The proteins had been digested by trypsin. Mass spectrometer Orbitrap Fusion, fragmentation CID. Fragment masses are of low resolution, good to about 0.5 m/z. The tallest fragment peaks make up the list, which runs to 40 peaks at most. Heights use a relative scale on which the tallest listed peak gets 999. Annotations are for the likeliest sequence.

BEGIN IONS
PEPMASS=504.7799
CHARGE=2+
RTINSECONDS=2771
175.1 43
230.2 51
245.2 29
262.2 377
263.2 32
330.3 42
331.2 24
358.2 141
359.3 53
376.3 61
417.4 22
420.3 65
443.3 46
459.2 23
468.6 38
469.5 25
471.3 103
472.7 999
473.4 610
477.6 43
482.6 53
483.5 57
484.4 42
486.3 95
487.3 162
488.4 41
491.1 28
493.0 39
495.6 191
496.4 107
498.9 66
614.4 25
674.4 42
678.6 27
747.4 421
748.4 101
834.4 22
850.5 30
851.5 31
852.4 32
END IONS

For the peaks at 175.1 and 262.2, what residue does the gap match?
The match is serine (S): gap 87.1, residue mass 87.0.

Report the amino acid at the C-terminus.
Arginine, R.

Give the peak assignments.
  175.1 y1 +R
  262.2 y2 +S
  747.4 b5
  834.4 b6 +S
  245.2 y2-NH3
  614.4 b4-H2O
  495.6 prec-H2O++
  748.4 b5 M+1

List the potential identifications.
  [TMT6plex]-TSITDSR: 85%